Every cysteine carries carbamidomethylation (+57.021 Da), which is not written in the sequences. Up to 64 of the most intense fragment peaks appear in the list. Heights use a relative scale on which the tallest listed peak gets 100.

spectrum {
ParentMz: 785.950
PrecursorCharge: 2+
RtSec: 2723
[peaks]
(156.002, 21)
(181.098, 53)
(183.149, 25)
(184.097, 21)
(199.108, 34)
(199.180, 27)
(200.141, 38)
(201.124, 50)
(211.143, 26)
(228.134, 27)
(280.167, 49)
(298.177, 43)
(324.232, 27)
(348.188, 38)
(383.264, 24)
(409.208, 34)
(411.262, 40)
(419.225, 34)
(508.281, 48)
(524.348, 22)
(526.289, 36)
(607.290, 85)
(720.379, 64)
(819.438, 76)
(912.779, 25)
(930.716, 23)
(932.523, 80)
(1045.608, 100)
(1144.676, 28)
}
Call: DLPTVIIVIGMAGSGK
Confidence in the match: high, 99%
Also possible: none
Mods: none | Chemical formula: C70H123N17O21S | Theoretical neutral mass: 1569.8800 Da | Intensity explained: 78% | Bonds covered: 8 of 15 | Neutral mass: 1569.885 Da
Peak annotations: 348.188 y4, 419.225 y5, 607.290 y7, 720.379 y8, 819.438 y9, 932.523 y10, 1045.608 y11, 1144.676 y12, 526.289 b5, 409.208 b4-H2O, 508.281 b5-H2O, 201.124 a2, 298.177 a3, 181.098 internal PT-H2O, 183.149 internal LP-CO, 199.108 internal PT, 211.143 internal LP, 383.264 internal IVIG, 411.262 internal LPTV, 524.348 internal PTVII

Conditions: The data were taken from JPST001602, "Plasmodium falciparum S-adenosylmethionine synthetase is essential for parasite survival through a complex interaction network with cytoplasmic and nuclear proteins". Sample details: organism: Plasmodium falciparum; strain: NF54; extract: streptavidin pull-down of biotinylated proteins; method: nanoLC-MS/MS Orbitrap Exploris 480 DDA positive mode. The proteins underwent trypsin digestion. Method used for fragmentation: HCD.